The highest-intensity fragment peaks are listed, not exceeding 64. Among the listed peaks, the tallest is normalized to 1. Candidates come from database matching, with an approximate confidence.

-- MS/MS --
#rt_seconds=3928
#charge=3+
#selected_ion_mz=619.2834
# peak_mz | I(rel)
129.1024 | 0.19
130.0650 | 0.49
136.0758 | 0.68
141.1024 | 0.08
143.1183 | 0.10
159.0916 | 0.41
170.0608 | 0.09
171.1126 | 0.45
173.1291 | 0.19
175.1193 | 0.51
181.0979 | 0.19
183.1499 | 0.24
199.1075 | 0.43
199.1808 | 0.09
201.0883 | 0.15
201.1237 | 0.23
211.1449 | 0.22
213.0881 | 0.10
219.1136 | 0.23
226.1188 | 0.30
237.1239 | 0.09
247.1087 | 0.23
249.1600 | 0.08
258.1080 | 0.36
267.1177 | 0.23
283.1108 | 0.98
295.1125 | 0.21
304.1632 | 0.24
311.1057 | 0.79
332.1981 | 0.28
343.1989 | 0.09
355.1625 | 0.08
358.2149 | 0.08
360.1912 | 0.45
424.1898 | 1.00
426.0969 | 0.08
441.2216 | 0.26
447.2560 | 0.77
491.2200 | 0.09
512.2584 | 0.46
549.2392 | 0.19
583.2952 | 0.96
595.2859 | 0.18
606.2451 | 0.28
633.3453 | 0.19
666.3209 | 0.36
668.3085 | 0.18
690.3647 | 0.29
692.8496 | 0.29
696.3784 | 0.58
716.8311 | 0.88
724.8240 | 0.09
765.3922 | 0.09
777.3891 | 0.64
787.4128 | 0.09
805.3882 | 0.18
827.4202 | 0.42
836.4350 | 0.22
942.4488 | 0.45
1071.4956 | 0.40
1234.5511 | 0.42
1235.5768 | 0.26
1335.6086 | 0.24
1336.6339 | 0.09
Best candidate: M[Oxidation]YIPTYEDMLAAHER
Confidence: 0.99
Calculated monoisotopic mass: 1854.8281 Da
Matched intensity: 59%
Bond coverage: 13 of 14
Taxon: Paracoccus denitrificans
Measured neutral mass: 1854.828 Da
Order not fixed by the main ion series: M1-Y2
Fragment assignments:
ion	m/z
imm Y	136.0758
int(PT-CO)	171.1126
y1+	175.1193
int(PT-H2O)	181.0979
int(IP-CO)	183.1499
int(PT)	199.1075
int(IP)	211.1449
b2-CH4SO+	247.1087
a2+	283.1108
y2+	304.1632
b2+	311.1057
b3-CH4SO+	360.1912
b3+	424.1898
y3+	441.2216
y4+	512.2584
y5+	583.2952
int(PTYED)	606.2451
y11++	668.3085
y6+	696.3784
y12++	716.8311
y7+	827.4202
y8+	942.4488
y9+	1071.4956
y10+	1234.5511
y11+	1335.6086

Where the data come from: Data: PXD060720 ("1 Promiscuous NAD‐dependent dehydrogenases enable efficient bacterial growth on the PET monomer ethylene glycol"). Organism(s): Paracoccus denitrificans SD1. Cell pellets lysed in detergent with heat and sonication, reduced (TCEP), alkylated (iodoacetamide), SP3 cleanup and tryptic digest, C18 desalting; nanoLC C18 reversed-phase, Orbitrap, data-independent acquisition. The sample: material: cells. Digestion: trypsin. Which instrument and fragmentation? Orbitrap Exploris 480 and HCD.